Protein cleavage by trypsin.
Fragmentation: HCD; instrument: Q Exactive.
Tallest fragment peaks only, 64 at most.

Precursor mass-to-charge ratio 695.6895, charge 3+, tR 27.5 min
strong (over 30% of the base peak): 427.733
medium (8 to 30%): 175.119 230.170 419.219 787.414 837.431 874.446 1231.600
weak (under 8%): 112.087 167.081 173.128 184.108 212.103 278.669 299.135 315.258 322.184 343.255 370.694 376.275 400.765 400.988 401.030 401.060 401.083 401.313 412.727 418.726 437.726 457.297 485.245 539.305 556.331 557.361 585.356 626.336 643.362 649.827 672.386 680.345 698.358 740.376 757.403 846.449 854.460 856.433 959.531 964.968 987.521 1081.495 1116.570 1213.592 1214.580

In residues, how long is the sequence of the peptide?
The peptide has 17 residues.

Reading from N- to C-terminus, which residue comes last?
R, arginine.

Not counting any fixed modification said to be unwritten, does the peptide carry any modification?
Yes; a TMT 6/10/11-plex tag on the N-terminus.

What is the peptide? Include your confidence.
#1 [TMT6plex]-LNQSDSIEDPNSPAGRR (very strong, 99%)

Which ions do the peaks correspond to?
y8²⁺ (427.733) | b9 (1231.600) | b5 (787.414) | intact tag (230.170) | y1 (175.119) | b6 (874.446) | y8-NH3²⁺ (419.219) | y8-NH3 (837.431) | y8 (854.460) | internal PN (212.103) | y5-NH3 (539.305) | b2 (457.297) | b8 (1116.570) | b3 (585.356) | y6²⁺ (322.184) | y5²⁺ (278.669) | y8-H2O²⁺ (418.726) | y12²⁺ (649.827) | b1 (343.255) | y6-NH3 (626.336) | y5 (556.331) | b7 (987.521) | y7-NH3 (740.376) | b6-H2O (856.433) | internal PNS (299.135) | y6 (643.362) | b4 (672.386) | a1 (315.258) | y9²⁺ (485.245) | y7 (757.403) | a6 (846.449) | internal PN-CO (184.108) | b9-NH3 (1214.580) | y7-NH3²⁺ (370.694) | b9-H2O (1213.592) | a3 (557.361) | immonium R-NH3 (112.087) | a7 (959.531) | y10-NH3 (1081.495)